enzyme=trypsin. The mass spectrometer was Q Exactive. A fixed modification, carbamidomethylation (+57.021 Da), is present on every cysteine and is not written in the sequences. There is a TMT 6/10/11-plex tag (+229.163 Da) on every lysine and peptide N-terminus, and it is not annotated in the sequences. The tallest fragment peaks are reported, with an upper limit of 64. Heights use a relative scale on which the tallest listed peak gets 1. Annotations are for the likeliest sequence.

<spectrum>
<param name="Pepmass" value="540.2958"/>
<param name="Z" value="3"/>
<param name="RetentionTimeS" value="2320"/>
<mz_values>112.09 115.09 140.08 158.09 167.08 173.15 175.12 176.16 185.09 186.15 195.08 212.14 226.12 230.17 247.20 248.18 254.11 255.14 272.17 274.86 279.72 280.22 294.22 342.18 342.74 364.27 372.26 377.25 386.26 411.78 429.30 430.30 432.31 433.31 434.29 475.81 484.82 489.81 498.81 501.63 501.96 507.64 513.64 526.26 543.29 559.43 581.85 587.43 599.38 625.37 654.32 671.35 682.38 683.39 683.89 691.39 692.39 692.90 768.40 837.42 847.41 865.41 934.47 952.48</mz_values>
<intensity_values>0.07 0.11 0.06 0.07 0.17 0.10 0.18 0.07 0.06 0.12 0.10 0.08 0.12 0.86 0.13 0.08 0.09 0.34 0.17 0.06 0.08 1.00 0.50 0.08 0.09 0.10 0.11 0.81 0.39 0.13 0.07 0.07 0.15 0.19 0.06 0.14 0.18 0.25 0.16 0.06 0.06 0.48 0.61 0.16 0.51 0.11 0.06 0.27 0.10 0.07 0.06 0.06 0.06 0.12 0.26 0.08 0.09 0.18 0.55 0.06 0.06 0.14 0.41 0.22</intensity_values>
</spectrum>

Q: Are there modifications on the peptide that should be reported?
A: Yes. On the peptide: phosphorylation on S3.

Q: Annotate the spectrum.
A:
* 112.09 = Imm-R-NH3
* 158.09 = y1-NH3
* 167.08 = internal PS-H2O
* 175.12 = y1
* 185.09 = internal PS
* 226.12 = internal PQ
* 230.17 = tag ion
* 255.14 = y2-NH3
* 272.17 = y2
* 294.22 = b1(2+)
* 342.18 = y3-NH3
* 342.74 = b2(2+)
* 377.25 = b3-H3PO4(2+)
* 489.81 = b5-H3PO4(2+)
* 507.64 = parent-H3PO4(3+)
* 526.26 = y5-NH3
* 543.29 = y5
* 559.43 = a1
* 581.85 = b7-H3PO4(2+)
* 587.43 = b1
* 625.37 = b8-H3PO4(2+)
* 654.32 = y6-NH3
* 671.35 = y6
* 768.40 = y7
* 837.42 = y8-H3PO4
* 934.47 = y9-H3PO4

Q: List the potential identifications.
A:
#1 KPS[Phospho]PQPSSPR: 99%

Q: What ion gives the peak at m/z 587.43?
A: Assignment for m/z 587.43: b1, i.e. the first residue (K), charge 1+.

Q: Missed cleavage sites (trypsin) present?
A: None.

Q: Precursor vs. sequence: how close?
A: A theoretical m/z of 540.2955 puts the error at +0.6 ppm.

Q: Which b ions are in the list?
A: b1 and b2.